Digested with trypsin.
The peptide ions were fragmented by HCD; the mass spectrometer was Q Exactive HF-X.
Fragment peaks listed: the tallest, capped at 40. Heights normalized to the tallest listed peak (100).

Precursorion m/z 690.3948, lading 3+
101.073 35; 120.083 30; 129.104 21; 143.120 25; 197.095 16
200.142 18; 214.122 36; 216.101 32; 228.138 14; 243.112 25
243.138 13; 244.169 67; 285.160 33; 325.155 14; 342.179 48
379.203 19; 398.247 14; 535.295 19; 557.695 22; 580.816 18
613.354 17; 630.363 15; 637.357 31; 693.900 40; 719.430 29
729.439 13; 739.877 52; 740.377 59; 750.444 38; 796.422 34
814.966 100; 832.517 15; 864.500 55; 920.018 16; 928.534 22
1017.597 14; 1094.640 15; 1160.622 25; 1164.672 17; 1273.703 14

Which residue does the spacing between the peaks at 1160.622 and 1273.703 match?
The gap comes to 113.081. The residue that fits is leucine or isoleucine (L/I), residue mass 113.084.

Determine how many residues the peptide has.
18 residues long.

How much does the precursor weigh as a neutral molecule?
That works out to 2068.163 Da: (m/z − 1.00728) × 3.

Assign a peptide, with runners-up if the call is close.
* VNQVELLISAVRPDQYPK - 0.99

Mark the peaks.
imm(Q) = 101.073, y1-18 = 129.104, b2-17 = 197.095, int. QV-28 = 200.142, b2 = 214.122, int. QV = 228.138, int. NQ = 243.112, int. EL = 243.138, y2 = 244.169, b3-17 = 325.155, b3 = 342.179, y4 = 535.295, y10^2+ = 580.816, y11^2+ = 637.357, y12^2+ = 693.900, y13^2+ = 750.444, y14^2+ = 814.966, y15^2+ = 864.500, y16-17^2+ = 920.018, y16^2+ = 928.534, y10 = 1160.622, y11 = 1273.703

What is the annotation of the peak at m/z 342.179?
Identity of m/z 342.179: b3 - the first 3 residues (VNQ), charge 1+.

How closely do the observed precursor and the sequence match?
We calculate m/z 690.3845, so the error is +14.9 ppm.

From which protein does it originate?
Probable GTP-binding protein EngB (engB, A0A1D2KQB9, Brochothrix thermosphacta), residues 3 to 20.

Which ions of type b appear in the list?
b2 and b3.